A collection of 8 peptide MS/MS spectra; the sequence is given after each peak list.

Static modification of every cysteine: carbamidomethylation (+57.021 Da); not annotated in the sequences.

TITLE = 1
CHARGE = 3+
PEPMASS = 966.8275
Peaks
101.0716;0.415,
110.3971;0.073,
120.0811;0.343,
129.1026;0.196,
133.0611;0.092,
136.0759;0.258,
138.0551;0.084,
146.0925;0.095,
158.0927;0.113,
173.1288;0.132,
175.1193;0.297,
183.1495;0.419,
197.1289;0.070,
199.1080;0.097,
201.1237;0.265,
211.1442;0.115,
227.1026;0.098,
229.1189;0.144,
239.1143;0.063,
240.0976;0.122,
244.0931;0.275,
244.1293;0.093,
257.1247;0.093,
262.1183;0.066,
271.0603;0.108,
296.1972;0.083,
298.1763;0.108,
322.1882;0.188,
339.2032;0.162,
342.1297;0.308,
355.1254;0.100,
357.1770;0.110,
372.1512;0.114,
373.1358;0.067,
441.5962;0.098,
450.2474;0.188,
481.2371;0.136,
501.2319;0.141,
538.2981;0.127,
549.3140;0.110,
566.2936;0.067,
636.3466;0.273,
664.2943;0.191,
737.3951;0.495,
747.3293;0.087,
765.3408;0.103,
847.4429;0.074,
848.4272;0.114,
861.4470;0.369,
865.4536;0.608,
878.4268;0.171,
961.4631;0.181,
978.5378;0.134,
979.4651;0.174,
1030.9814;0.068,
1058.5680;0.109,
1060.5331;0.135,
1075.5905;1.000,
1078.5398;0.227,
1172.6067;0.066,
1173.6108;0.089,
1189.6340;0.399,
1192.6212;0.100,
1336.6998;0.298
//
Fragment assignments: 175.1193 is y1 +R, 322.1882 is y2 +F, 450.2474 is y3 +Q, 549.3140 is y4 +V, 636.3466 is y5 +S, 737.3951 is y6 +T, 865.4536 is y7 +Q, 978.5378 is y8 +I, 1075.5905 is y9 +P, 538.2981 is y9²⁺, 1189.6340 is y10 +N, 1336.6998 is y11 +F, 244.1293 is b2 +KD, 501.2319 is b5 +EGA, 664.2943 is b6 +Y, 765.3408 is b7 +T, 878.4268 is b8 +L, 979.4651 is b9 +T, 1078.5398 is b10 +V, 158.0927 is y1-NH3, 847.4429 is y7-H2O, 848.4272 is y7-NH3, 1058.5680 is y9-NH3, 1172.6067 is y10-NH3, 227.1026 is b2-NH3, 747.3293 is b7-H2O, 961.4631 is b9-H2O, 481.2371 is b9-H2O²⁺, 1060.5331 is b10-H2O, 1173.6108 is b11-H2O, 173.1288 is internal TV-CO, 183.1495 is internal PI-CO, 201.1237 is internal TV, 211.1442 is internal PI, 229.1189 is internal ID, 244.0931 is internal DQ, 257.1247 is internal QQ, 262.1183 is internal FN, 339.2032 is internal PIQ, 357.1770 is internal IDQ, 372.1512 is internal DQQ, 373.1358 is internal DEGA, 101.0716 is immonium Q, 120.0811 is immonium F, 136.0759 is immonium Y
Potential peptides: {"KDEGAYTLTVIDQQFNPIQTSVQFR": "firm"}
Molecular formula: C129H200N34O42 | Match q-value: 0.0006 | Protein: CEA cell adhesion molecule 4 (Ceacam4, F7FL34) | Position in protein: 115-139 | Residues whose order the peaks leave open: K1-D2, E3-A5, I11-Q14

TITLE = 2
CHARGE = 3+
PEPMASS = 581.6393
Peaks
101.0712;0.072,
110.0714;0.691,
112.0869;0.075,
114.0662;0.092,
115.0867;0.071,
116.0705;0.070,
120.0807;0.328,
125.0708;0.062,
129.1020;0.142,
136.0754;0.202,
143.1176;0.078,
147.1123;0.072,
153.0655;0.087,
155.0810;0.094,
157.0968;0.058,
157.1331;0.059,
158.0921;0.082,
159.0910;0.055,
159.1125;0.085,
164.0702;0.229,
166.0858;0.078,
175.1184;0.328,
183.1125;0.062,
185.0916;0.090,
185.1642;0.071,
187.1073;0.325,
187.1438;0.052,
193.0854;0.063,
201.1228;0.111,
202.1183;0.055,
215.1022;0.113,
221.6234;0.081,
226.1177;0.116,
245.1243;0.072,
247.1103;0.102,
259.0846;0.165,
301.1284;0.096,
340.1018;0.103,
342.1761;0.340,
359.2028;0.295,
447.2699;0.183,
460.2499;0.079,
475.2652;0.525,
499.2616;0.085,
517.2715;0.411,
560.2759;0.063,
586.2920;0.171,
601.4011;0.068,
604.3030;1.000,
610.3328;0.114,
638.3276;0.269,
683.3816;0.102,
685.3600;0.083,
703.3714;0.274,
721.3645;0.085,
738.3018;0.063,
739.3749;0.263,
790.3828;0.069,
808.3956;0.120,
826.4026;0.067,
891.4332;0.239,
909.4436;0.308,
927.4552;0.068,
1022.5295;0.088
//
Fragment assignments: 175.1184 is y1 +R, 359.2028 is y3 +PS, 460.2499 is y4 +T, 517.2715 is y5 +G, 604.3030 is y6 +S, 703.3714 is y7 +V, 475.2652 is b4, 638.3276 is b5 +Y, 739.3749 is b6 +T, 826.4026 is b7 +S, 927.4552 is b8 +T, 158.0921 is y1-NH3, 245.1243 is y2-NH3, 342.1761 is y3-NH3, 221.6234 is y4-H2O²⁺, 499.2616 is y5-H2O, 586.2920 is y6-H2O, 685.3600 is y7-H2O, 721.3645 is b6-H2O, 808.3956 is b7-H2O, 909.4436 is b8-H2O, 1022.5295 is b9-H2O, 447.2699 is a4, 610.3328 is a5, 157.0968 is internal PS-CO, 159.1125 is internal VS-CO, 185.0916 is internal PS, 187.1073 is internal VS, 301.1284 is internal HY, 101.0712 is immonium Q, 110.0714 is immonium H, 112.0869 is immonium R-NH3, 136.0754 is immonium Y
Potential peptides: {"[Gln->pyro-Glu]-QLIHYTSTLVSGTPSR": "firm"}
Molecular formula: C77H123N21O25 | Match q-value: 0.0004 | Residues whose order the peaks leave open: Q1-H4, P14-S15

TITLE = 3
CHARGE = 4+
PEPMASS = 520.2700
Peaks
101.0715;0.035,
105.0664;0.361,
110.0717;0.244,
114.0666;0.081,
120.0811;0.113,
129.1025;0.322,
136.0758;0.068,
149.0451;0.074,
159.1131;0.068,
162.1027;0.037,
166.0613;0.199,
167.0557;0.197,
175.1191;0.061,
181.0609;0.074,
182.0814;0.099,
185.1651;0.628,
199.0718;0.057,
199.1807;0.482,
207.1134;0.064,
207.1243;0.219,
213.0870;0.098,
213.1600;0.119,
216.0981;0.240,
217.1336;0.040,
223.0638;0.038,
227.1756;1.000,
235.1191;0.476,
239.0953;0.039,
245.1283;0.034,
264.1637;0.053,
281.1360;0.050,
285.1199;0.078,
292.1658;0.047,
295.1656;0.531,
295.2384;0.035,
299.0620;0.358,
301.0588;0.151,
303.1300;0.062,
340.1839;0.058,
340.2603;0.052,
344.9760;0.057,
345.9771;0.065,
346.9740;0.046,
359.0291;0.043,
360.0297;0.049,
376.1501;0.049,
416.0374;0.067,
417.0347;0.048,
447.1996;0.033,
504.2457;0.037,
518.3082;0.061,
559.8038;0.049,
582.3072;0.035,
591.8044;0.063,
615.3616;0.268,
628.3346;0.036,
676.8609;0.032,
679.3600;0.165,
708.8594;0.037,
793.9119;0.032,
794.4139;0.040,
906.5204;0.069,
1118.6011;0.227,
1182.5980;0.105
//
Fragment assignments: 175.1191 is y1 +R, 582.3072 is y4 +FLM[Oxidation], 679.3600 is y5 +P, 340.1839 is y5²⁺, 1182.5980 is y9, 591.8044 is y9²⁺, 708.8594 is y11²⁺ +PH, 213.1600 is b2 +LV, 518.3082 is y4-CH4SO, 615.3616 is y5-CH4SO, 906.5204 is y7-CH4SO, 1118.6011 is y9-CH4SO, 559.8038 is y9-CH4SO²⁺, 676.8609 is y11-CH4SO²⁺, 185.1651 is a2, 101.0715 is immonium Q, 110.0717 is immonium H, 120.0811 is immonium F, 136.0758 is immonium Y
Potential peptides: {"LVSQSFPHPDYKPFLM[Oxidation]R": "good"}
Molecular formula: C97H144N24O25S | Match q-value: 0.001 | Residues whose order the peaks leave open: L1-V2, S3-F6, P7-H8, P9-K12, F14-M16

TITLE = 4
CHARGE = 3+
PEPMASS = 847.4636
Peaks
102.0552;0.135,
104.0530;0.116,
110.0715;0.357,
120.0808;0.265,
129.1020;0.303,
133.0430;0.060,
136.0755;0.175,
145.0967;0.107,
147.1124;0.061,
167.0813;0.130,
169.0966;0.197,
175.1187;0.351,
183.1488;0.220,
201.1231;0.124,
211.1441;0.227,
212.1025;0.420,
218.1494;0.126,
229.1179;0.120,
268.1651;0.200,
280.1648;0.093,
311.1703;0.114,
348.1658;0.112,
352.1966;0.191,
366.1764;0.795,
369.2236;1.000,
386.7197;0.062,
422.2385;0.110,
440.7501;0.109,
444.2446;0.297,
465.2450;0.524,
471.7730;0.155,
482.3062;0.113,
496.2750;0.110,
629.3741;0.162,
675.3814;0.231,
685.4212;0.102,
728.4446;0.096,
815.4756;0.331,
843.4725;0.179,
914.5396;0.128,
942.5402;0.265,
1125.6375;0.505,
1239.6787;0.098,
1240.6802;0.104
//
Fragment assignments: 175.1187 is y1 +R, 369.2236 is y3 +PP, 482.3062 is y4 +I, 629.3741 is y5 +F, 728.4446 is y6 +V, 815.4756 is y7 +S, 914.5396 is y8 +V, 1125.6375 is y10 +PN, 1239.6787 is y11 +N, 229.1179 is b2 +DL, 366.1764 is b3 +H, 465.2450 is b4 +V, 675.3814 is b6 +PI, 386.7197 is b7²⁺ +P, 843.4725 is b8 +A, 422.2385 is b8²⁺, 942.5402 is b9 +V, 471.7730 is b9²⁺, 352.1966 is y3-NH3, 348.1658 is b3-H2O, 201.1231 is a2, 169.0966 is internal PA, 183.1488 is internal PI-CO, 211.1441 is internal PI, 212.1025 is internal NP, 268.1651 is internal PAV, 311.1703 is internal PNV, 496.2750 is internal PAVVE, 102.0552 is immonium E, 104.0530 is immonium M, 110.0715 is immonium H, 120.0808 is immonium F, 1240.6802 is y11 M+1
Potential peptides: {"DLHVPIPAVVEMNPNVSVFIPPR": "firm"}
Molecular formula: C117H186N30O31S | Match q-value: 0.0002 | Residues whose order the peaks leave open: D1-L2, P5-I6, V10-M12, P14-N15

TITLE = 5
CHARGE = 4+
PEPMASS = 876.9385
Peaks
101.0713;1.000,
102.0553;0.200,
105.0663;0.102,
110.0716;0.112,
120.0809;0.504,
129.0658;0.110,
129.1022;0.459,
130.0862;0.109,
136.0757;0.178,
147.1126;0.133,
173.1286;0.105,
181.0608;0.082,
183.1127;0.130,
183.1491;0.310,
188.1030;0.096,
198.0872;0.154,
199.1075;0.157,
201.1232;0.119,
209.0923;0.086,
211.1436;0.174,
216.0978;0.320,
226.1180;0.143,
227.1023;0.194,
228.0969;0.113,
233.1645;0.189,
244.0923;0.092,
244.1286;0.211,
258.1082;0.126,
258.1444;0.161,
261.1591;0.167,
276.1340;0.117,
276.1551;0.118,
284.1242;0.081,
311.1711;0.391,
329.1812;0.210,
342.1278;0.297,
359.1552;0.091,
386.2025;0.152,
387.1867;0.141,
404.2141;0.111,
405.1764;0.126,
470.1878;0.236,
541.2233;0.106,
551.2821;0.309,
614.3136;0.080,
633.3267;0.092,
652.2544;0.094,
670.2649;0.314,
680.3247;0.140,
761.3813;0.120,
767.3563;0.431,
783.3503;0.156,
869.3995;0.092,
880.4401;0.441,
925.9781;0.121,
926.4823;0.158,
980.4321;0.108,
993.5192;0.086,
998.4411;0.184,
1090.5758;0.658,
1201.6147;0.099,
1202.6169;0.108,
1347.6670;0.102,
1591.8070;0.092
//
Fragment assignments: 147.1126 is y1 +K, 276.1551 is y2 +E, 404.2141 is y3 +Q, 551.2821 is y4 +F, 680.3247 is y5 +E, 767.3563 is y6 +S, 880.4401 is y7 +L, 993.5192 is y8 +I, 1090.5758 is y9 +P, 1347.6670 is y11 +EQ, 925.9781 is y15²⁺, 201.1232 is b2 +LS, 329.1812 is b3 +Q, 869.3995 is b8, 998.4411 is b9 +E, 129.1022 is y1-H2O, 130.0862 is y1-NH3, 258.1444 is y2-H2O, 386.2025 is y3-H2O, 387.1867 is y3-NH3, 1201.6147 is y10-NH3, 183.1127 is b2-H2O, 311.1711 is b3-H2O, 980.4321 is b9-H2O, 173.1286 is a2, 183.1491 is internal PI-CO, 188.1030 is internal SQ-CO, 198.0872 is internal SQ-H2O, 199.1075 is internal PE-CO, 209.0923 is internal PE-H2O, 211.1436 is internal PI, 216.0978 is internal SQ, 226.1180 is internal QP, 227.1023 is internal PE, 233.1645 is internal LF-CO, 244.0923 is internal DQ, 244.1286 is internal DK, 258.1082 is internal EQ, 261.1591 is internal LF, 276.1340 is internal FQ, 342.1278 is internal PED, 405.1764 is internal EFQ, 470.1878 is internal QPED, 541.2233 is internal PEDQA, 670.2649 is internal PEDQAE, 101.0713 is immonium Q, 102.0553 is immonium E, 120.0809 is immonium F, 926.4823 is y15²⁺ M+1, 1202.6169 is y10-NH3 M+1
Potential peptides: {"LSQPEDQAEINTGSALFIDKEQPILSEFQEK": "firm"}
Molecular formula: C154H242N38O55 | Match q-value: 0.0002 | Residues whose order the peaks leave open: L1-S2, P4-A8, I10-L16, F17-K20, E21-Q22

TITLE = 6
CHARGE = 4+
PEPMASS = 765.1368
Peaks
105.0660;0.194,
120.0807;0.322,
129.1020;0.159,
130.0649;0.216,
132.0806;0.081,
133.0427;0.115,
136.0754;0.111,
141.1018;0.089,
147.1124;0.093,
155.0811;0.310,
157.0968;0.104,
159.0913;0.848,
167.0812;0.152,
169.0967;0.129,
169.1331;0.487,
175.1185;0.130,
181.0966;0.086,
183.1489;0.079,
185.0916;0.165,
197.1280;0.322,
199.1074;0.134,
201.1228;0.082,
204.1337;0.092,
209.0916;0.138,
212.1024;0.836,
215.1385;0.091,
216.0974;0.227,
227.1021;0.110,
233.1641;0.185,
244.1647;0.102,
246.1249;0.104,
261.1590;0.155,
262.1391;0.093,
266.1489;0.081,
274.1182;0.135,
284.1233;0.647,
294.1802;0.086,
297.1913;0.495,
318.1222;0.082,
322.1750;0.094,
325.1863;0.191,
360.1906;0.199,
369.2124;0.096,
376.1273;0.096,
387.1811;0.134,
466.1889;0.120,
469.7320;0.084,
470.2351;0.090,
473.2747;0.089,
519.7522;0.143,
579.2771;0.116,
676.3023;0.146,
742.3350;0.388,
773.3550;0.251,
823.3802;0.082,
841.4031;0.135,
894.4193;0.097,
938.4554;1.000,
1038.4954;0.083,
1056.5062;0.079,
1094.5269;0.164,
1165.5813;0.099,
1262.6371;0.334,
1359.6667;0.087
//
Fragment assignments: 175.1185 is y1 +R, 466.1889 is y3 +MC, 579.2771 is y4 +I, 742.3350 is y5 +Y, 841.4031 is y6 +V, 938.4554 is y7 +P, 469.7320 is y7²⁺, 1165.5813 is y10 +GGL, 1262.6371 is y11 +P, 1359.6667 is y25²⁺, 227.1021 is b2 +EP, 318.1222 is y2-NH3, 209.0916 is b2-H2O, 322.1750 is b3-H2O, 1094.5269 is b11-H2O, 199.1074 is a2, 212.1024 is internal PGG, 284.1233 is internal ADP, 325.1863 is internal PGGL, 360.1906 is internal PVY, 369.2124 is internal ITPG, 470.2351 is internal PVSW, 473.2747 is internal LPVY, 133.0427 is immonium C(cam), 136.0754 is immonium Y, 159.0913 is immonium W
Potential peptides: {"EPLPPPSAHADPVSWITPGGLPVYIMCR": "good"}
Molecular formula: C140H213N35O38S2 | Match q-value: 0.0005 | Protein: Alpha-1B-glycoprotein (A1bg, Q9EPH1) | Position in protein: 127-154 | Residues whose order the peaks leave open: E1-P2, P4-T17, G19-L21, M26-C27

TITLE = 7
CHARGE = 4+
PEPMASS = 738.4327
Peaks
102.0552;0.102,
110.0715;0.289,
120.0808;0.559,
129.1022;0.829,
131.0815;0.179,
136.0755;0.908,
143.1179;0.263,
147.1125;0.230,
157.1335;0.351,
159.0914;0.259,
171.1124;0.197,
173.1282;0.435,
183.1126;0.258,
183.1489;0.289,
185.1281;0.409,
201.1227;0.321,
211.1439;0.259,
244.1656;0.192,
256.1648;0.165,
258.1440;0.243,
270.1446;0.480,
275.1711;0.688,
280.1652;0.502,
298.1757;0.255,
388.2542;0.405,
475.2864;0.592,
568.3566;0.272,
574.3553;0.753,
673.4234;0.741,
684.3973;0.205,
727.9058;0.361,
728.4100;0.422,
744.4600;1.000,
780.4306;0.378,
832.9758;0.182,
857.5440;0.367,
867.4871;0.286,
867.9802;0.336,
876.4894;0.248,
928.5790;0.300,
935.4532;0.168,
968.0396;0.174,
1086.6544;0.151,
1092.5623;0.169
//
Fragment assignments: 147.1125 is y1 +K, 275.1711 is y3 +GA, 388.2542 is y4 +L, 475.2864 is y5 +S, 574.3553 is y6 +V, 673.4234 is y7 +V, 744.4600 is y8 +A, 857.5440 is y9 +L, 928.5790 is y10 +A, 1086.6544 is y12 +SA, 185.1281 is b2 +LA, 568.3566 is b5 +LRN, 780.4306 is b7 +PD, 684.3973 is b12²⁺, 727.9058 is b13²⁺ +S, 832.9758 is b15²⁺ +PL, 876.4894 is b16²⁺ +S, 129.1022 is y1-H2O, 201.1227 is y2-NH3, 258.1440 is y3-NH3, 867.4871 is b16-H2O²⁺, 867.9802 is b16-NH3²⁺, 968.0396 is b18-NH3²⁺, 157.1335 is a2, 143.1179 is internal AV-CO, 171.1124 is internal AV, 183.1489 is internal PL-CO, 211.1439 is internal PL, 256.1648 is internal AAL, 280.1652 is internal SPL-H2O, 298.1757 is internal SPL, 120.0808 is immonium F, 728.4100 is b13²⁺ M+1
Potential peptides: {"LALRNPDKNVVFSPLSISAALAVVSLGAK": "firm"}
Molecular formula: C134H228N36O38 | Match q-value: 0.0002 | Residues whose order the peaks leave open: L1-A2, L3-N5, P6-D7, K8-F12, P14-L15, S18-A19, G27-A28

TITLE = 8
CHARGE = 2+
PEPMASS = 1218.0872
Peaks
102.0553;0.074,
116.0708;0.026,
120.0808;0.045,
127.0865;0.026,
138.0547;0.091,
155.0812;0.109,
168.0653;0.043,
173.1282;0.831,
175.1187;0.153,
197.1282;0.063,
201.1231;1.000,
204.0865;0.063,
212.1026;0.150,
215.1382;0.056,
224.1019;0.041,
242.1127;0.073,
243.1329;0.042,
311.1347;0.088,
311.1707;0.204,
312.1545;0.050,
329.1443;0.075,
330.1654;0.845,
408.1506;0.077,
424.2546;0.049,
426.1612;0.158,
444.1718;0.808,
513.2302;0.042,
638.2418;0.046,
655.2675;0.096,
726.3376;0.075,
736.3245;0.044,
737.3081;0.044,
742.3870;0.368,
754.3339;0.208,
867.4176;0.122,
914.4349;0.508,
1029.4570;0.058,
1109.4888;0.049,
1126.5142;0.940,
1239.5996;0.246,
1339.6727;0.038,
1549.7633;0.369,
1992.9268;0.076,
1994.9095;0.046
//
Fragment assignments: 175.1187 is y1 +R, 742.3870 is y6, 914.4349 is y8 +GD, 1029.4570 is y9 +D, 1126.5142 is y10 +P, 1239.5996 is y11 +I, 1549.7633 is y14 +PNV, 1992.9268 is y19, 201.1231 is b2 +SL, 330.1654 is b3 +E, 1109.4888 is y10-NH3, 312.1545 is b3-H2O, 173.1282 is a2, 127.0865 is internal PG-CO, 155.0812 is internal PG, 212.1026 is internal PN, 215.1382 is internal LE-CO, 224.1019 is internal PGS-H2O, 242.1127 is internal PGS, 243.1329 is internal LE, 311.1707 is internal PNV, 329.1443 is internal PGSS, 424.2546 is internal PNVI, 444.1718 is internal PGSSD, 102.0553 is immonium E, 120.0808 is immonium F
Potential peptides: {"SLEIPGSSDPNVIPDGDFSSFVR": "good"}
Molecular formula: C107H163N27O38 | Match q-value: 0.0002 | Residues whose order the peaks leave open: S1-L2, P5-D9, P10-V12, G16-D17, F18-V22

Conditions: The sample comes from Rattus norvegicus. Proteins were proteolysed with trypsin.